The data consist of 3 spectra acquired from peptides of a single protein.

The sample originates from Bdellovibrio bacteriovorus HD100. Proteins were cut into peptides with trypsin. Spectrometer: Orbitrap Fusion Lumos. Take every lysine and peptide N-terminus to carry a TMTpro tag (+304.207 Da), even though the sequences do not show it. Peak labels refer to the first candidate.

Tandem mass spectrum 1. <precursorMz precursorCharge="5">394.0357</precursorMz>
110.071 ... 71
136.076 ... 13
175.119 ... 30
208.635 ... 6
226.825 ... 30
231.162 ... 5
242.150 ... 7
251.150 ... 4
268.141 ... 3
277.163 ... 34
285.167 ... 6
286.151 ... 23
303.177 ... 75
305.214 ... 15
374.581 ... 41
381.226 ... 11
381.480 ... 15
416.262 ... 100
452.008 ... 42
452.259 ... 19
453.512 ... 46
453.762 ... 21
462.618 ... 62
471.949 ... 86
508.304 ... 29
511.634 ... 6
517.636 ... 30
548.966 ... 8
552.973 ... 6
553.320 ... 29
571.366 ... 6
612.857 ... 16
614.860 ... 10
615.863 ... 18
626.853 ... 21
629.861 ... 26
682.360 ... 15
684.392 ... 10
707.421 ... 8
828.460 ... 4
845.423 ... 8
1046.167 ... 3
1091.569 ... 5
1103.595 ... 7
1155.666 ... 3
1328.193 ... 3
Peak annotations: 416.262 = y3, 471.949 = b6 3+, 303.177 = y2, 110.071 = Imm-H, 374.581 = b4 3+, 277.163 = y4 2+, 175.119 = y1, 517.636 = b7 3+, 553.320 = y4, 286.151 = y2-NH3, 305.214 = intact tag, 682.360 = y5, 136.076 = Imm-Y, 707.421 = b6 2+, 845.423 = y6, 242.150 = internal LQ, 285.167 = y2-H2O, 208.635 = y3 2+, 231.162 = b1 2+, 251.150 = internal HL
Suggested sequence: RVKEYEHLQR
Confidence: 99%

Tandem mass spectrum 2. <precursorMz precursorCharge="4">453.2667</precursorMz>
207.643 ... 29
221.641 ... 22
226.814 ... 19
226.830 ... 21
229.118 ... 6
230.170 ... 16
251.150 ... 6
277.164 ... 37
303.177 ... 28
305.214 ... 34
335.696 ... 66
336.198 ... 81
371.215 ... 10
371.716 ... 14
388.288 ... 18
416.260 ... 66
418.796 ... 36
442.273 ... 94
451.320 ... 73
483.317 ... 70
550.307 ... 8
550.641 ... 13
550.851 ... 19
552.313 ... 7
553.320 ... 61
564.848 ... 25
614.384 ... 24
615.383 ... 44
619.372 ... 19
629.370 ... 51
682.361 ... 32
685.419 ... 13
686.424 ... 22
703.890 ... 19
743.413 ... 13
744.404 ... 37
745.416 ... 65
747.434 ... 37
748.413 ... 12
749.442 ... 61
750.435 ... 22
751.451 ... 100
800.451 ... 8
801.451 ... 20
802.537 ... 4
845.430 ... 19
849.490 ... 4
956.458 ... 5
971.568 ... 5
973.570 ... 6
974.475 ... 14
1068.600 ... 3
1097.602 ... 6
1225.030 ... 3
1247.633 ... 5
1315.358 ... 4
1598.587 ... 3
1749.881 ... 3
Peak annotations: 483.317 = b3 2+, 416.260 = y3, 553.320 = y4, 629.370 = b5 2+, 277.164 = y4 2+, 418.796 = b2 2+, 305.214 = intact tag, 682.361 = y5, 303.177 = y2, 564.848 = b4 2+, 845.430 = y6, 703.890 = y8 2+, 974.475 = y7, 956.458 = y7-H2O
Suggested sequence: VKEYEHLQR
Confidence: 99%

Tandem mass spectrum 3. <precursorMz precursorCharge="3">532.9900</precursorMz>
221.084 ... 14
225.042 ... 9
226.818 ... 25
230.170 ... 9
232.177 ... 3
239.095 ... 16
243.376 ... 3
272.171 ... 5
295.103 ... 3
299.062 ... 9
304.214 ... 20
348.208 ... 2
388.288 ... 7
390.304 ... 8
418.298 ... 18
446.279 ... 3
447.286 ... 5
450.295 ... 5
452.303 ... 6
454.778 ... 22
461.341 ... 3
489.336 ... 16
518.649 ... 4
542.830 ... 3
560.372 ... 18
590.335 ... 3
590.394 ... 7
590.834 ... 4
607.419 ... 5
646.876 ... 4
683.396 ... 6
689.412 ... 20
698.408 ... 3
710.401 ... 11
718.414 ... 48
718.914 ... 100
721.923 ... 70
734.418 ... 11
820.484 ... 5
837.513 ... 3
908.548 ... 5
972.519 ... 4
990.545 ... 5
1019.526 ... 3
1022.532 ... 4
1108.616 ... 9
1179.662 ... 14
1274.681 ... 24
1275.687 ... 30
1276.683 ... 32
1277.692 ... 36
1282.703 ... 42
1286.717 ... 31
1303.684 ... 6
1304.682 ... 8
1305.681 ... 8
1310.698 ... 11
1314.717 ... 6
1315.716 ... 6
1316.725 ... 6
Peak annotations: 454.778 = y5 2+, 689.412 = b4, 304.214 = y2 2+, 418.298 = b1, 560.372 = b3, 489.336 = b2, 1179.662 = y8, 1108.616 = y7, 390.304 = a1, 590.394 = y2-NH3, 607.419 = y2, 820.484 = y4-NH3, 990.545 = b7, 908.548 = y5, 590.834 = y8 2+ isotope, 972.519 = b7-H2O, 590.335 = y8 2+, 837.513 = y4, 461.341 = a2
Suggested sequence: LAAEATEKR
Confidence: 99%

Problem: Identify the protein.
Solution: Large ribosomal subunit protein bL9 (rplI, Q6MRP1).

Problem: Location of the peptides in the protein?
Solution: LAAEATEKR (35-43), RVKEYEHLQR (43-52), VKEYEHLQR (44-52).

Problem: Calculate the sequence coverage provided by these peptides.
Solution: The peptides include 18 of the 147 residues of the protein (12%).